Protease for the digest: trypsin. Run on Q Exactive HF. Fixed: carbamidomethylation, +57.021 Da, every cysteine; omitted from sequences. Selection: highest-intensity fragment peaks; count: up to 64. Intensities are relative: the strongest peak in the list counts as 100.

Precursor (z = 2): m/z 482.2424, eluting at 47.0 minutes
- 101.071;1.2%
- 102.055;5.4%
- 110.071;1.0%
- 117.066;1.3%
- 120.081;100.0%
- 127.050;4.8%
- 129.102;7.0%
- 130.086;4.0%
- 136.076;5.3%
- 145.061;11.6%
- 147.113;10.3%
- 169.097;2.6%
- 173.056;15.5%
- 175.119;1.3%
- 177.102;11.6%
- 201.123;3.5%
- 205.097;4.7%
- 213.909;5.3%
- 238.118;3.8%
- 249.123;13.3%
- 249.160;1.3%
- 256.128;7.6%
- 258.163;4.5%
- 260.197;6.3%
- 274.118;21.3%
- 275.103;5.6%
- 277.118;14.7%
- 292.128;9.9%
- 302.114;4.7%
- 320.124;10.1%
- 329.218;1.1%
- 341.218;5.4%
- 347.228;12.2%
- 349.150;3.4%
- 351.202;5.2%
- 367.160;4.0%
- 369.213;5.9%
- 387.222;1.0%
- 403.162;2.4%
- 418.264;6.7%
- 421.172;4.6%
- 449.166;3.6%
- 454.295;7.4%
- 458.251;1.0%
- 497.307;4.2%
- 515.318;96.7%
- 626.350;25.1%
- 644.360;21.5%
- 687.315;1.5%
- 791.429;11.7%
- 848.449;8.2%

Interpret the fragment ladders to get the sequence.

Precursor m/z = 482.2424, charge = 2+, neutral mass = 962.470 Da.

For the y series, read from the C-terminus and start from water plus a proton (19.018):
y1 147.113: +128.095 = K
y2 260.197: +113.084 = L/I
y3 347.228: +87.031 = S
y4 418.264: +71.036 = A
y5 515.318: +97.054 = P
y6 644.360: +129.042 = E
y7 791.429: +147.069 = F
y8 848.449: +57.020 = G
Subtract the last y ion from the whole peptide (MH+): 115.03 = maybe D

Beginning at a proton (1.007), read the b ions from the N-terminus:
b2 173.056: +172.049 = a gap consistent with D + G
b3 320.124: +147.068 = F
b4 449.166: +129.042 = E

From these steps alone: (115.03 Da)GFEPASLK. Each L may be isoleucine.

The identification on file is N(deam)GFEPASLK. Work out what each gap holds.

Gap 115.03 -> N(deam) (115.027)
Its calculated mass is 962.471 Da, and the precursor gives 962.470.

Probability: 0.99
Identified fragments:
102.055,E immonium
120.081,F immonium
129.102,y1-H2O
130.086,y1-NH3
145.061,a2
147.113,y1
169.097,internal PA
173.056,b2
177.102,internal GF-CO
201.123,y4-NH3²⁺
205.097,internal GF
238.118,internal PAS-H2O
249.123,internal FE-CO
249.160,y5-H2O²⁺
256.128,internal PAS
258.163,y5²⁺
260.197,y2
277.118,internal FE
292.128,a3
302.114,b3-H2O
320.124,b3
329.218,y3-H2O
347.228,y3
369.213,internal PASL
418.264,y4
421.172,a4
449.166,b4
497.307,y5-H2O
515.318,y5
626.350,y6-H2O
644.360,y6
791.429,y7
848.449,y8